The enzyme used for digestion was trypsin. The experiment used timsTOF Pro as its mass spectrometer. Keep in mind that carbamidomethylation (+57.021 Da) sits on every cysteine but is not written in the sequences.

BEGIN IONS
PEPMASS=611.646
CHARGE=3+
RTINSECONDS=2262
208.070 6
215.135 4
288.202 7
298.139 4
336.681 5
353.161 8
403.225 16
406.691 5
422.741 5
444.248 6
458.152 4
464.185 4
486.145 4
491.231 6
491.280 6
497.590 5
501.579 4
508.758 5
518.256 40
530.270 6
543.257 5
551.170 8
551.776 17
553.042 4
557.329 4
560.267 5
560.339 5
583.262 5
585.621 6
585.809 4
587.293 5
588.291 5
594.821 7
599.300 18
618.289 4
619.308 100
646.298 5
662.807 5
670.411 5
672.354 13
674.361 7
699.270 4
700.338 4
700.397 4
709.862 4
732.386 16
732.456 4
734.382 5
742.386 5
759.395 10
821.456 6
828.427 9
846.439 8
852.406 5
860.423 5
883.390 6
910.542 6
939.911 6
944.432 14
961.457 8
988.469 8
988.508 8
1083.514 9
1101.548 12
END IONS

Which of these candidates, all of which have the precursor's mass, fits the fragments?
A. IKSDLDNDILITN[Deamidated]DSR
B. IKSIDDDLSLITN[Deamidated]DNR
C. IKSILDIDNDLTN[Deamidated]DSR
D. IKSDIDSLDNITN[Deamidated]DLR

Option D: IKSDIDSLDNITN[Deamidated]DLR.

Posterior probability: 99%
What each peak is:
y2 288.202
b6^2+ 336.681
y3 403.225
b4 444.248
y4 518.256
b5 557.329
b11-17^2+ 599.300
y5 619.308
b6 672.354
y6 732.386
b7 759.395
y7-18 828.427
y7 846.439
y15^2+ 860.423
y8-17 944.432
y8 961.457
b10-18 1083.514
b10 1101.548